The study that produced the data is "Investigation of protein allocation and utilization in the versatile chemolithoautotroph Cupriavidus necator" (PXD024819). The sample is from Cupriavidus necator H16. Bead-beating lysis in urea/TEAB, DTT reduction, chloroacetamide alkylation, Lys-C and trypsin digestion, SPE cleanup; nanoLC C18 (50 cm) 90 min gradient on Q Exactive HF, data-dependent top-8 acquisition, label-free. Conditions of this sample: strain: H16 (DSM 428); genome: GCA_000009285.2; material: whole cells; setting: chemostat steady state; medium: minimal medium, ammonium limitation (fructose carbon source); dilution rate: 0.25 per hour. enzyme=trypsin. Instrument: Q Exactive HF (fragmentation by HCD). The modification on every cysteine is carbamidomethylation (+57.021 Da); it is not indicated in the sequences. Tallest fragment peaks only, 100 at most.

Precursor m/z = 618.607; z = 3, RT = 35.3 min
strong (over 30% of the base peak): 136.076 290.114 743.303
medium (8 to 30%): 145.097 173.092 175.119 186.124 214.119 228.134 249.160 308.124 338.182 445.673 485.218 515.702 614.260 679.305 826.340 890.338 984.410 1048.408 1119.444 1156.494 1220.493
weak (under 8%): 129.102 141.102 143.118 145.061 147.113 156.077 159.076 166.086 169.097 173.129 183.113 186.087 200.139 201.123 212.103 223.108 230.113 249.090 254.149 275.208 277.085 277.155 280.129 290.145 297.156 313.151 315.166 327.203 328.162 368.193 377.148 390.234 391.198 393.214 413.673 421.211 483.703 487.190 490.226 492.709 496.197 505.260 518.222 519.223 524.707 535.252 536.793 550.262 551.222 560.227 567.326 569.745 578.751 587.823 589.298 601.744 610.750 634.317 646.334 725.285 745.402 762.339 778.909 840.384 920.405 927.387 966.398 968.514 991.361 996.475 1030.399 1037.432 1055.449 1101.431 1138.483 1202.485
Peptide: GSYLNVTAGTM(ox)EEM(ox)YR
How sure: very high
Chemical formula: C77H120N20O29S2
Calculated mass: 1852.7972 Da
Explained intensity: 82%
Cleavages seen: 14 of 15
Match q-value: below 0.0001
Residues whose order the peaks leave open: G1-S2
Annotation: 175.119 y1 | 338.182 y2 | 485.218 y3 | 614.260 y4 | 743.303 y5 | 890.338 y6 | 445.673 y6^2 | 496.197 y7^2 | 1048.408 y8 | 524.707 y8^2 | 1119.444 y9 | 560.227 y9^2 | 1220.493 y10 | 610.750 y10^2 | 145.061 b2 | 308.124 b3 | 421.211 b4 | 535.252 b5 | 634.317 b6 | 550.262 y4-CH4SO | 679.305 y5-CH4SO | 826.340 y6-CH4SO | 413.673 y6-CH4SO^2 | 927.387 y7-CH4SO | 487.190 y7-H2O^2 | 984.410 y8-CH4SO | 1030.399 y8-H2O | 492.709 y8-CH4SO^2 | 515.702 y8-H2O^2 | 1055.449 y9-CH4SO | 1101.431 y9-H2O | 551.222 y9-H2O^2 | 1156.494 y10-CH4SO | 1202.485 y10-H2O | 578.751 y10-CH4SO^2 | 601.744 y10-H2O^2 | 290.114 b3-H2O | 518.222 b5-NH3 | 280.129 a3 | 393.214 a4 | 145.097 int(TA-CO) | 159.076 int(GT) | 173.092 int(TA) | 173.129 int(VT-CO) | 183.113 int(VT-H2O) | 186.124 int(NV-CO) | 200.139 int(LN-CO) | 201.123 int(VT) | 212.103 int(TAG-H2O) | 214.119 int(NV) | 228.134 int(LN) | 230.113 int(TAG) | 249.090 int(TM(ox)) | 249.160 int(YL-CO) | 277.085 int(M(ox)E) | 277.155 int(YL) | 297.156 int(NVT-H2O) | 315.166 int(NVT) | 327.203 int(LNV) | 377.148 int(AGTM(ox)) | 391.198 int(YLN) | 136.076 imm(Y)